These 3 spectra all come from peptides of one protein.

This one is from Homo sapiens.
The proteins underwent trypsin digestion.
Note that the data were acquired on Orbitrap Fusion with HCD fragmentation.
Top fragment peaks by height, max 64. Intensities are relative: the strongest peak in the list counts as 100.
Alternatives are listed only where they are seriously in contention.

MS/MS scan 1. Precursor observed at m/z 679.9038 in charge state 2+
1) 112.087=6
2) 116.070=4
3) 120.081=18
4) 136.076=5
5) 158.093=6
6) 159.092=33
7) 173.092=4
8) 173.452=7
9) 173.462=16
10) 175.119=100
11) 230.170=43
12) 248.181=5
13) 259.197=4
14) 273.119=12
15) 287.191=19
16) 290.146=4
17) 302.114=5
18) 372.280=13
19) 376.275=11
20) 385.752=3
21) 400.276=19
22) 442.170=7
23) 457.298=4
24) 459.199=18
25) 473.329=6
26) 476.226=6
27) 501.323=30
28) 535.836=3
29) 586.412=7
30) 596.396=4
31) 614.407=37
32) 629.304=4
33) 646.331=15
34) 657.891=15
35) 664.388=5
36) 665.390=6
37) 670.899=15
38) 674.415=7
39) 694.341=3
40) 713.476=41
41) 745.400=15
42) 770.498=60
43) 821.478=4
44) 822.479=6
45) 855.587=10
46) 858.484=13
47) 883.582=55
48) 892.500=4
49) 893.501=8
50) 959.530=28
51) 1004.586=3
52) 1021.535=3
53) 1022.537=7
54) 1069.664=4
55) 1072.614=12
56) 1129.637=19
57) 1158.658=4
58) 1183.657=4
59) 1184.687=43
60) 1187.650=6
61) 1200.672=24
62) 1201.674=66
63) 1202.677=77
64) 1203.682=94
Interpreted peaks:
175.119  y1
770.498  b6
883.582  b7
230.170  whole tag
1184.687  b9
713.476  b5
614.407  b4
159.092  imm(W)
501.323  b3
959.530  y8
400.276  b2
287.191  b1
459.199  y3-NH3
646.331  y5
670.899  precursor-H2O²⁺
745.400  y6
858.484  y7
372.280  a2
273.119  y2-NH3
1072.614  y9
855.587  a7
586.412  a4
158.093  y1-NH3
112.087  imm(R-NH3)
473.329  a3
476.226  y3
302.114  internal WD
629.304  y5-NH3
1069.664  b8
596.396  b4-H2O
259.197  a1
290.146  y2
Likeliest peptide: [TMT6plex]-GLTLVGLWDR (confidence 0.99)

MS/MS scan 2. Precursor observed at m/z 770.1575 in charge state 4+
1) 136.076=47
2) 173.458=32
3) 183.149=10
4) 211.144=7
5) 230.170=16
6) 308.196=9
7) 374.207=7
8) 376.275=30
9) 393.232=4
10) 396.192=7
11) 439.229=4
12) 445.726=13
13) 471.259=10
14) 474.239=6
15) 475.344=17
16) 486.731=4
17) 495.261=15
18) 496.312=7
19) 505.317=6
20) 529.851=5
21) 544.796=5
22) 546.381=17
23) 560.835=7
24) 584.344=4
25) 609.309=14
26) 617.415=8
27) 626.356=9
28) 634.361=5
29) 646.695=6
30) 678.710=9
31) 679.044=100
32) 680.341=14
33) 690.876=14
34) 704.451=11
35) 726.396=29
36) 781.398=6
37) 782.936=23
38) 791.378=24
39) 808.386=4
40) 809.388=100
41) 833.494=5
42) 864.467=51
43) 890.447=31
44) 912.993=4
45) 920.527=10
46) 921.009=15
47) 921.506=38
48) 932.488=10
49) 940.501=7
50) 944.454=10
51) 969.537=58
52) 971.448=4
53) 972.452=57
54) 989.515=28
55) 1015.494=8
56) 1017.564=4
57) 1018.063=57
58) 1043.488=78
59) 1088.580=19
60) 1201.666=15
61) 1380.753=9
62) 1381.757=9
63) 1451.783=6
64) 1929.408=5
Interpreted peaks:
679.044  y13³⁺
809.388  b5
1043.488  b7
969.537  y12²⁺
1018.063  y13²⁺
972.452  b6
864.467  y10²⁺
136.076  imm(Y)
376.275  y1
726.396  y8²⁺
791.378  b5-H2O
782.936  y9²⁺
230.170  whole tag
921.009  y11²⁺
690.876  y7²⁺
680.341  b4
609.309  b3
471.259  internal PPIY
183.149  internal PI-CO
944.454  a6
626.356  y6²⁺
1381.757  y7 iso1
1380.753  y7
308.196  internal PPI
1015.494  a7
496.312  y4²⁺
211.144  internal PI
374.207  internal PIY
560.835  y5²⁺
781.398  a5
646.695  y12³⁺
505.317  y2
1451.783  y8
634.361  y3
584.344  internal PPIYI
393.232  b1
Likeliest peptide: [TMT6plex]-YSEAEYAPPIYIAEMEK[TMT6plex]EEK[TMT6plex] (confidence 0.99)

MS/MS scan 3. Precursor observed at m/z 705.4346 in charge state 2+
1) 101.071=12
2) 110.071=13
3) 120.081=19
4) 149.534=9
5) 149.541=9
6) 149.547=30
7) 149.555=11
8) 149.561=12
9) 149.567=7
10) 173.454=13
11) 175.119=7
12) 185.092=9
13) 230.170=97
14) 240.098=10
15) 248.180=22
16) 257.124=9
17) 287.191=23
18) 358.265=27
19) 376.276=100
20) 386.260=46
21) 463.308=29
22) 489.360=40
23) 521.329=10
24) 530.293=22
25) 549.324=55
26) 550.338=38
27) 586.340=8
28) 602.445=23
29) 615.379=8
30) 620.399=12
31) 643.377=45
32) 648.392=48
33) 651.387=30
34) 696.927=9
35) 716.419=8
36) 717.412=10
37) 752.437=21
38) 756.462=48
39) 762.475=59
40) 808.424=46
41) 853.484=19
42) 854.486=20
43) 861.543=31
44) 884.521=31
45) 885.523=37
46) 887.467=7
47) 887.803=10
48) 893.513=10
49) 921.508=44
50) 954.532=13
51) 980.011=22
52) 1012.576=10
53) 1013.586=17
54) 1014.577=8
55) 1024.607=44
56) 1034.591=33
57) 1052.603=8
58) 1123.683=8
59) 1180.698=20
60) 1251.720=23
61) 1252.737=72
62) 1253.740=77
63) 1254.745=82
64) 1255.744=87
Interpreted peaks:
376.276  y1
230.170  whole tag
762.475  y4
549.324  b3
648.392  b4
386.260  b2
808.424  b5
1024.607  y6
921.508  b6
489.360  y2
1034.591  b7
861.543  y5
358.265  a2
287.191  b1
602.445  y3
620.399  a4
893.513  a6
521.329  a3
696.927  precursor-NH3²⁺
1123.683  y7
Likeliest peptide: [TMT6plex]-GVYVC[Carbamidomethyl]IIK[TMT6plex] (confidence 0.99)

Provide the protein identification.
Nuclear pore membrane glycoprotein 210-like (NUP210L, Q5VU65).